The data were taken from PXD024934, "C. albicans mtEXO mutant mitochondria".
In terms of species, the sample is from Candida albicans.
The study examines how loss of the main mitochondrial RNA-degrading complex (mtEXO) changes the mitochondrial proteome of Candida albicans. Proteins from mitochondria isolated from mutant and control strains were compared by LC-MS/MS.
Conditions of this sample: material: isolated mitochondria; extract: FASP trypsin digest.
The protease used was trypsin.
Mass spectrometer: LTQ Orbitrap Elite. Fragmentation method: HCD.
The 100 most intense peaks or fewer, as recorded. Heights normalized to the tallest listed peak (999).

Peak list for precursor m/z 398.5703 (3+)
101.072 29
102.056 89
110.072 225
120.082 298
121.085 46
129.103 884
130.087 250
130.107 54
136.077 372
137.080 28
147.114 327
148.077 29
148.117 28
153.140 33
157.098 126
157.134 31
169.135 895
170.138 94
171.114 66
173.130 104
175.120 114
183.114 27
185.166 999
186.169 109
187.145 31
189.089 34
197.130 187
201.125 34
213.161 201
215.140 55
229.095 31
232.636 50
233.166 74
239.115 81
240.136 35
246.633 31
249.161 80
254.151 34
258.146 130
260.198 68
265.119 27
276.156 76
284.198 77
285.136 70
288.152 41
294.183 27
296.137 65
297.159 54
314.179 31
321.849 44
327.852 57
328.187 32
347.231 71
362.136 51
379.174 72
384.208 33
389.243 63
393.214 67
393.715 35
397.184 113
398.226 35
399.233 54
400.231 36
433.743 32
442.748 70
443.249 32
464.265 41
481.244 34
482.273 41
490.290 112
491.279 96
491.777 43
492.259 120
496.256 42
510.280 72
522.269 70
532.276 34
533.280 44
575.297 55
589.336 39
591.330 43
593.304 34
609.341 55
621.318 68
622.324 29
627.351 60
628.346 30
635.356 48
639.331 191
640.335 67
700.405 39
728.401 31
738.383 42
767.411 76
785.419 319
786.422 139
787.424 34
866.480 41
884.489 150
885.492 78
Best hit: IVPVGTHTLEK - 0.99
Calculated monoisotopic mass: 1192.6816 Da | Share of listed intensity explained: 54% | Protein match: Ubiquinone biosynthesis O-methyltransferase, mitochondrial (COQ3, O93995) | Position in protein: 261-271 | Taxon: Candida albicans
Ions assigned: E immonium 102.056, H immonium 110.072, y1-H2O 129.103, y1-NH3 130.087, y1-H2O 13C 130.107, y1 147.114, y1 13C 148.117, a2 185.166, a2 13C 186.169, b2 213.161, int(PVG) 254.151, y2-H2O 258.146, y2 276.156, int(GTH) 296.137, y5²⁺ 314.179, y9³⁺ 327.852, y9³⁺ 13C 328.187, y7-H2O²⁺ 384.208, y3 389.243, y7²⁺ 393.214, y7²⁺ 13C 393.715, int(GTHT) 397.184, y8-H2O²⁺ 433.743, y8²⁺ 442.748, y8²⁺ 13C 443.249, int(HTLE) 481.244, y9-H2O²⁺ 482.273, y4 490.290, y9²⁺ 491.279, y9²⁺ 13C 491.777, int(PVGTH) 492.259, int(PVGTHT) 593.304, y5-H2O 609.341, y5 627.351, y6 728.401, y7-H2O 767.411, y7 785.419, y7 13C 786.422, y7 13C2 787.424, y8-H2O 866.480, y8 884.489, y8 13C 885.492